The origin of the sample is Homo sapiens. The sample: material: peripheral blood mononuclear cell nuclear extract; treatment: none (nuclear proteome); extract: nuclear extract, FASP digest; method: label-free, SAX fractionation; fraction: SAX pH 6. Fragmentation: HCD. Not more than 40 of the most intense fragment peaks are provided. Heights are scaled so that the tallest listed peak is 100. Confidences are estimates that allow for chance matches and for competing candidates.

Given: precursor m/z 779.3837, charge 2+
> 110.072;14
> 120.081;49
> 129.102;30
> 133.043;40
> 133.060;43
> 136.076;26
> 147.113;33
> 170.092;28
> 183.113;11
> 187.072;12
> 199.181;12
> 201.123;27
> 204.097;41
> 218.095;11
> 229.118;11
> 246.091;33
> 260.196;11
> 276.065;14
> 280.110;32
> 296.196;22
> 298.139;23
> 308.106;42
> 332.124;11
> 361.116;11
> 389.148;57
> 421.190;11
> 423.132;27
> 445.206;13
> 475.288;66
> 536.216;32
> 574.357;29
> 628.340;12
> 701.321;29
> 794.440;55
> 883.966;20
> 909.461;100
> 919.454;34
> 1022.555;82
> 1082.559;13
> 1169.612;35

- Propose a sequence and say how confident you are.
  IDC(+57.02)FLDGYVSQLK 99%

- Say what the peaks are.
  147.113 y1; 260.196 y2; 475.288 y4; 574.357 y5; 794.440 y7; 909.461 y8; 1022.555 y9; 1169.612 y10; 229.118 b2; 389.148 b3; 536.216 b4; 129.102 y1-H2O; 201.123 a2; 276.065 int(DC(+57.02)); 280.110 int(C(+57.02)F-CO); 308.106 int(C(+57.02)F); 421.190 int(C(+57.02)FL); 423.132 int(DC(+57.02)F); 120.081 imm(F); 133.043 imm(C(cam)); 136.076 imm(Y)

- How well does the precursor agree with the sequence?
  Error in ppm: -1.0 (calculated m/z 779.3845).